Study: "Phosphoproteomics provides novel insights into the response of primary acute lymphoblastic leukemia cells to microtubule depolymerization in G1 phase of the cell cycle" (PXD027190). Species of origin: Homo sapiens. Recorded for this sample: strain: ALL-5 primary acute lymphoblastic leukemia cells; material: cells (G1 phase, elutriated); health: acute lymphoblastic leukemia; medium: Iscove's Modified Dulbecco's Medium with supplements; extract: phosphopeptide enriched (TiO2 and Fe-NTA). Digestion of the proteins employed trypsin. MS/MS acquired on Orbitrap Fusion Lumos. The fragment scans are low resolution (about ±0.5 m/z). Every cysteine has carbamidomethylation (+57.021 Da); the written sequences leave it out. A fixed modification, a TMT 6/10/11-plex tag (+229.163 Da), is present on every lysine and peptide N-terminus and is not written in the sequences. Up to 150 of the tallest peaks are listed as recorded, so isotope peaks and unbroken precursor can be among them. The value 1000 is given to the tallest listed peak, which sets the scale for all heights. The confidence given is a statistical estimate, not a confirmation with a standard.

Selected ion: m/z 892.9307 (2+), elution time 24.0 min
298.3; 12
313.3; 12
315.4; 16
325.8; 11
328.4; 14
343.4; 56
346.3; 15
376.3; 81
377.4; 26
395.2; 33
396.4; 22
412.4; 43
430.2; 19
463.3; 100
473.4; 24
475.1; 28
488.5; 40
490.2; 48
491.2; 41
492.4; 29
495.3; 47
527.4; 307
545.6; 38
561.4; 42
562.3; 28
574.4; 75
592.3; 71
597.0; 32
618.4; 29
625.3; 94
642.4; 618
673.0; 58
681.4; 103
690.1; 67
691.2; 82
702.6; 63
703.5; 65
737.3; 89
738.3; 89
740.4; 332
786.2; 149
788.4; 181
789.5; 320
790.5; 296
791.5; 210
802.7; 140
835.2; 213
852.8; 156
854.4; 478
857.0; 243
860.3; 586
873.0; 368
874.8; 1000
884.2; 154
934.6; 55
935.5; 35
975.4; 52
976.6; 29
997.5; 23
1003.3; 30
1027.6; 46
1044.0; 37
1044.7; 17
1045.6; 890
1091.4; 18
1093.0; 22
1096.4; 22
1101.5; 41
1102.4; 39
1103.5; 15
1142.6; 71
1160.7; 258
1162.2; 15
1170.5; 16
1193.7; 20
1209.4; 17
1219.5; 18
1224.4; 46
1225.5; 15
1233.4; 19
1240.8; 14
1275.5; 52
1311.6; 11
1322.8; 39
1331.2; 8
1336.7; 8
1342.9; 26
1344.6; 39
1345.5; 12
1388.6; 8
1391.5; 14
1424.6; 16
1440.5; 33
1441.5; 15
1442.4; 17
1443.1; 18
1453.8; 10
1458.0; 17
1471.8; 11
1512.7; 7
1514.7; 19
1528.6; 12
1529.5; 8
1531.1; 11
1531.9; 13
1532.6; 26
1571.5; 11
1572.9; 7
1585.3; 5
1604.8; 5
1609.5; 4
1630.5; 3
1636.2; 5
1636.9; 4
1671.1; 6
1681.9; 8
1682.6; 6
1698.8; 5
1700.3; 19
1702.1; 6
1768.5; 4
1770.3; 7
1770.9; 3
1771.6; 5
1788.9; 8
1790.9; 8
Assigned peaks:
1045.6 → y7
642.4 → b4-98
740.4 → b4
527.4 → b3-98
1160.7 → y8
788.4 → y5
884.2 → parent-18^2+
463.3 → y2
625.3 → b3
376.3 → y1
574.4 → y3-18
592.3 → y3
1142.6 → y8-18
673.0 → y10-98^2+
343.4 → b1
1275.5 → y9
1027.6 → y7-18
412.4 → b2-98
1344.6 → y10-98
377.4 → y1 isotope
997.5 → b6
1345.5 → y10-98 isotope
1311.6 → b10-98
Possible sequences:
#1 LS[+79.9663]DDPCPVESK (99%)
Modified residues: phosphorylation on S2 | Elemental formula: C67[13C]8H124N15[15N]2O28PS | Error: -0.0 ppm | Intensity explained: 36% | Bonds covered: 8 of 10 | Protein: Mediator of RNA polymerase II transcription subunit 14 (MED14, O60244) | Residues: 616-626 | Taxon: Homo sapiens | Measured neutral mass: 1783.847 Da